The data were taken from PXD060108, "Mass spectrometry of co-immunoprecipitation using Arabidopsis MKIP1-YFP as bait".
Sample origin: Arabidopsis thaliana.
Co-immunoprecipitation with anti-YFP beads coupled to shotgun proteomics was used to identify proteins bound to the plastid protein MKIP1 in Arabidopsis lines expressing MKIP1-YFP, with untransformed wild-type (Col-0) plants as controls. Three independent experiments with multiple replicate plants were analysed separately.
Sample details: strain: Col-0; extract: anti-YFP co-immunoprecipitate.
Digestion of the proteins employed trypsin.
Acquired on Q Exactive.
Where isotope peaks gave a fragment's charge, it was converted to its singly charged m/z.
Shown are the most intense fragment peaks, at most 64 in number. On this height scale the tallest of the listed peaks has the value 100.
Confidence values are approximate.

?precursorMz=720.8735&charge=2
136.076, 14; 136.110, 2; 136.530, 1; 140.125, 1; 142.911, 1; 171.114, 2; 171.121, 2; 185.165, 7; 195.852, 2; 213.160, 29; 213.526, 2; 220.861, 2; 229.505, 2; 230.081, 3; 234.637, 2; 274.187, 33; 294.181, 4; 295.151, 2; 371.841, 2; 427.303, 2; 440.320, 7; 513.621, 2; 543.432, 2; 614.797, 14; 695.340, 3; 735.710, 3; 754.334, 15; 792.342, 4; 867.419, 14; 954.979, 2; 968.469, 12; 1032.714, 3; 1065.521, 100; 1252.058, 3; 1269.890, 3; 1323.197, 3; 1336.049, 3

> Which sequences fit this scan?
  VLYPTLSDYDVR (0.99)

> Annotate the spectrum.
y2+ (274.187), y6+ (754.334), y7+ (867.419), y8+ (968.469), y9+ (1065.521), y10++ (614.797), b2+ (213.160), a2+ (185.165), imm(Y) (136.076)

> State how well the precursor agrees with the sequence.
Expected m/z 720.8721; deviation +1.9 ppm.